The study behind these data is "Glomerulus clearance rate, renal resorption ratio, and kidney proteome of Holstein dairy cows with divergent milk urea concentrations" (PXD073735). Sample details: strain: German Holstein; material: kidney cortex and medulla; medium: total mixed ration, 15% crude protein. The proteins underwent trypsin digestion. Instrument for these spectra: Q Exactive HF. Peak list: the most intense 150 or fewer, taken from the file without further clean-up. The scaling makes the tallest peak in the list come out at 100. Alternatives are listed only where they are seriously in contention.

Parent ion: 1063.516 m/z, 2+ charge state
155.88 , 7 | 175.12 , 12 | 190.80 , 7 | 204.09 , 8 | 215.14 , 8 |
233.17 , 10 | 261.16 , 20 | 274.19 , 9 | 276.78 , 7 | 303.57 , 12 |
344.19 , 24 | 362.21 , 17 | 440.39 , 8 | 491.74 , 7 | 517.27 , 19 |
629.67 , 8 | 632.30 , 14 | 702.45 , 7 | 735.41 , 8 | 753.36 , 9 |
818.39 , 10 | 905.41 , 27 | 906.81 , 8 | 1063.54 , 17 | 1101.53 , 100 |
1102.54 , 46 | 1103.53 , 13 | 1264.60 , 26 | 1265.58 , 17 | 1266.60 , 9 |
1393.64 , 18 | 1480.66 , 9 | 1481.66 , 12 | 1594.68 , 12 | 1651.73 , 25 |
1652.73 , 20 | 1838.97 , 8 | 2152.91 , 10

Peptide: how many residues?
Peptide length = 18 residues.

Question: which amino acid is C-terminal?
Arginine, i.e. R.

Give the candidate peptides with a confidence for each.
IFTLGNSEYPVSWDNEVR
Est. probability: 0.99

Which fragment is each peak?
y1+: 175.12
y2+: 274.19
y4+: 517.27
y5+: 632.30
y6+: 818.39
y7+: 905.41
y9+: 1101.53
y10+: 1264.60
y11+: 1393.64
y12+: 1480.66
y14+: 1651.73
b2+: 261.16
b3+: 362.21
b3-H2O+: 344.19
a2+: 233.17
internal TL: 215.14
y9+ M+1: 1102.54
y9+ M+2: 1103.53
y12+ M+1: 1481.66
y14+ M+1: 1652.73

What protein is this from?
protein-histidine N-methyltransferase (SETD3, F6R2J7), residues 415 to 432.

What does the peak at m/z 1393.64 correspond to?
Ion y11+ is the peak at m/z 1393.64: the last 11 residues (EYPVSWDNEVR), charge 1+.

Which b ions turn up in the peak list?
b2 and b3.